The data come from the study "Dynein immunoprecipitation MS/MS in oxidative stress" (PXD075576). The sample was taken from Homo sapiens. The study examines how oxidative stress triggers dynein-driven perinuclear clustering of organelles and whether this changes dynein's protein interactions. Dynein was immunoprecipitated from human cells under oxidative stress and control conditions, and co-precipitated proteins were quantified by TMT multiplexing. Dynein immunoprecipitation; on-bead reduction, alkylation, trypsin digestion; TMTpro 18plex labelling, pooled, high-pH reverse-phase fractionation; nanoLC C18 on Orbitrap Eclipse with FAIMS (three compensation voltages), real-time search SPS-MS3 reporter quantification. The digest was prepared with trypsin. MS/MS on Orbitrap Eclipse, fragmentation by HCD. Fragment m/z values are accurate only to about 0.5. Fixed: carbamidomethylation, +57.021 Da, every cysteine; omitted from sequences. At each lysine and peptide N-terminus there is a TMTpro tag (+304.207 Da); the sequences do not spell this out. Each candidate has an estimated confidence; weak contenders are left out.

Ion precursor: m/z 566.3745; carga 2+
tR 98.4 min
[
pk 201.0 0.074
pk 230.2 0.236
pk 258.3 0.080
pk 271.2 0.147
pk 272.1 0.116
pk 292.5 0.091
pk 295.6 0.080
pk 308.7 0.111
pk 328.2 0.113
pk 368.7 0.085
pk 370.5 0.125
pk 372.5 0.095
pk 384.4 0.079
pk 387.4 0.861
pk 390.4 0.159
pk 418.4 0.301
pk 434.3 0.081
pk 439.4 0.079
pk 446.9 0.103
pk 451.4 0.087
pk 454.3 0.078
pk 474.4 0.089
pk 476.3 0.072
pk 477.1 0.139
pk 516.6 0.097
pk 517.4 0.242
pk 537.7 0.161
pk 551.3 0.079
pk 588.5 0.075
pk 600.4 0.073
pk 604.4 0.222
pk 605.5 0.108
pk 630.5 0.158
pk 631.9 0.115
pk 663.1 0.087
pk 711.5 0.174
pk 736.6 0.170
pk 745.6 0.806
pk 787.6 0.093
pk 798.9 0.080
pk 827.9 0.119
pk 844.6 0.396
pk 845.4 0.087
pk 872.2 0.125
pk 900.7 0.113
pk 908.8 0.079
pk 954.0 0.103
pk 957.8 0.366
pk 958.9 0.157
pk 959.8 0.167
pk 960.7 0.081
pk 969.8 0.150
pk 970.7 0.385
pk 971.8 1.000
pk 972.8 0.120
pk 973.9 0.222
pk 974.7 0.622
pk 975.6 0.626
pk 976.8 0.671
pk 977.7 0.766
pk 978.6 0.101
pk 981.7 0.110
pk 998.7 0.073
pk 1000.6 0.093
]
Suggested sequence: LVIDVIR
Confidence: very likely
Other contenders: nothing close
Mods: only the fixed ones
Chemical formula: C46[13C]7H95N11[15N]2O13
Theoretical neutral mass: 1130.7348 Da
Error: -0.3 ppm
Intensity explained: 28%
Backbone bonds with an ion: 6 of 6
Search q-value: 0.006
Source protein: Structural maintenance of chromosomes protein 1A (SMC1A, Q14683)
Protein's organism: Homo sapiens
Assignments: 387.4 -> y3, 418.4 -> b1, 517.4 -> b2, 630.5 -> b3, 745.6 -> b4, 844.6 -> b5, 957.8 -> b6, 271.2 -> y2-17, 390.4 -> a1, 845.4 -> b5 iso1, 958.9 -> b6 iso1